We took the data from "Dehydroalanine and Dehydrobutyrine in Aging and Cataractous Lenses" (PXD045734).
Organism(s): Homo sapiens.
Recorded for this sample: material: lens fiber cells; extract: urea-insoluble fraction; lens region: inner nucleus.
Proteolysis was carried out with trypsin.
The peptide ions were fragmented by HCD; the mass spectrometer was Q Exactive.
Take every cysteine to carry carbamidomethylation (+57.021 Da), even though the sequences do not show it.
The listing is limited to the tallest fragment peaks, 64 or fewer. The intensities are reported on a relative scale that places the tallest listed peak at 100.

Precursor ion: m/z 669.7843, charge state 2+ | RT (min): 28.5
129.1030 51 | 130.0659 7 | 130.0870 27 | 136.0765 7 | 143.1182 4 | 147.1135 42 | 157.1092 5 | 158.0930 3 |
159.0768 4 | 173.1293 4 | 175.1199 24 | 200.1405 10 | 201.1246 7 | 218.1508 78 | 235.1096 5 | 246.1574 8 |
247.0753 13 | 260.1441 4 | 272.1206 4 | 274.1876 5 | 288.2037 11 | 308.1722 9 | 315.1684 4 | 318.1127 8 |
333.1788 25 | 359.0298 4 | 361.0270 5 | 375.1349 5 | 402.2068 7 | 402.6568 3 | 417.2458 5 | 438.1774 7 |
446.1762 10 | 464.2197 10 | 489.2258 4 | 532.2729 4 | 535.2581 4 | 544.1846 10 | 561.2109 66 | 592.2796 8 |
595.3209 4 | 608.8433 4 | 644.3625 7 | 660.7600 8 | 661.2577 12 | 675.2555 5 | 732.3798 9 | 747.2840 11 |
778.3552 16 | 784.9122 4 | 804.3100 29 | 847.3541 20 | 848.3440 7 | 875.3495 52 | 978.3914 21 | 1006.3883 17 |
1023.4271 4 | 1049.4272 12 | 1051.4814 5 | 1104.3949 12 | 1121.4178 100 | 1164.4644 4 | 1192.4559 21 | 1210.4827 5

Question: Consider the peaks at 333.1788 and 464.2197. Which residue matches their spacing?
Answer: With a residue mass of 131.0405, methionine (M) matches the gap of 131.0409.

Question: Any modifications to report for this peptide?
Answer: Yes, the peptide carries deamidation on Q3.

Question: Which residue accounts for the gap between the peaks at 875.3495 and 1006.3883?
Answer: Gap 131.0388: methionine (M), residue mass 131.0405.

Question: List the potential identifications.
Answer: RCQ[Deamidated]DWGAMDAK (confidence 0.98)

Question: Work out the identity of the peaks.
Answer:
129.1030,y1-H2O
130.0870,y1-NH3
147.1135,y1
200.1405,y2-H2O
201.1246,y2-NH3
218.1508,y2
247.0753,MD internal
315.1684,y3-H2O
318.1127,AMD internal
333.1788,y3
375.1349,GAMD internal
402.6568,b6²⁺
438.1774,b7²⁺
446.1762,b3
464.2197,y4
535.2581,y5
544.1846,b4-NH3
561.2109,b4
592.2796,y6
747.2840,b5
778.3552,y7
804.3100,b6
847.3541,a7
875.3495,b7
978.3914,a8
1006.3883,b8
1104.3949,b9-NH3
1121.4178,b9
1164.4644,y10-H2O
1192.4559,b10

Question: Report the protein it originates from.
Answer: Gamma-crystallin C (CRYGC, P07315), residues 153 to 163.